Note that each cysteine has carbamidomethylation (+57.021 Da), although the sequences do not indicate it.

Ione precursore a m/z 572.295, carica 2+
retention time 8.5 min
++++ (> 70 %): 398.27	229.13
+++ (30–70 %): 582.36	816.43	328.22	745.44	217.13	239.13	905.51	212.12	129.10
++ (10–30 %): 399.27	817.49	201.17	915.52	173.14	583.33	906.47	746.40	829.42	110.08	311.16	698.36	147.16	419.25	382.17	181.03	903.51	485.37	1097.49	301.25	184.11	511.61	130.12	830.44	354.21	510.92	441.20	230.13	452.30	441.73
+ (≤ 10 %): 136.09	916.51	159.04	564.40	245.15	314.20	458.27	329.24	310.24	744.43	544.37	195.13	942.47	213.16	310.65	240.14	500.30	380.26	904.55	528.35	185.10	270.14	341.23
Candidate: NNVAYPSPPGK
Reliability: firm, 99%
Mods: none
Formula: C51H78N14O16
Calculated mass: 1142.5720 Da
Share of listed intensity explained: 57%
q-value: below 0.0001
Source protein: Transketolase central region (Nmar_0300, A9A412)
Residues whose order the peaks leave open: P9-G10
Fragment ions: 147.16 y1, 301.25 y3, 398.27 y4, 485.37 y5, 582.36 y6, 745.44 y7, 816.43 y8, 915.52 y9, 458.27 y9++, 229.13 b2, 328.22 b3, 399.27 b4, 129.10 y1-H2O, 380.26 y4-H2O, 212.12 b2-NH3, 310.24 b3-H2O, 311.16 b3-NH3, 382.17 b4-NH3, 544.37 b5-H2O, 201.17 a2, 136.09 imm. Y, 583.33 y6 13C, 817.49 y8 13C, 916.51 y9 13C

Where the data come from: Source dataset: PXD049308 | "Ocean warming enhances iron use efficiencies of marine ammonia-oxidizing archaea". The sample was taken from Nitrosopumilus maritimus SCM1. Recorded for this sample: strain: SCM1; material: whole cells; medium: trace metal clean medium with 1 mM ammonia. The proteins underwent trypsin digestion. Analysis was carried out on Orbitrap Fusion. The fragment scans are low resolution (about ±0.5 m/z).